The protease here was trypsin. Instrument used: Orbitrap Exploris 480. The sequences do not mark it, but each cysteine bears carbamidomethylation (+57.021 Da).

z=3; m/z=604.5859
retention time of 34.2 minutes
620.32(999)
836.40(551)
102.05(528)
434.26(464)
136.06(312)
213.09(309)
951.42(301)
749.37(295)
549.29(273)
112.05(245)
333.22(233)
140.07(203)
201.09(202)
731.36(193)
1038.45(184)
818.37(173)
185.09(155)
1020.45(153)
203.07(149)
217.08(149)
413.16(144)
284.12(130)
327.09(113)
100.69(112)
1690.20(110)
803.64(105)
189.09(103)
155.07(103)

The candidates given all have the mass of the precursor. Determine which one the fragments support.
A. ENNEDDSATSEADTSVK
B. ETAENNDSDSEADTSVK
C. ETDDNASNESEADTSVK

Answer: B

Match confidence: 99%
Assigned peaks:
a1 102.05
internal TS 189.09
internal AE 201.09
internal DS 203.07
b2-H2O 213.09
internal SE 217.08
b3-H2O 284.12
y3 333.22
b4-H2O 413.16
y4 434.26
y5 549.29
y6 620.32
y7-H2O 731.36
y7 749.37
y8 836.40
y9 951.42
y10-H2O 1020.45
y10 1038.45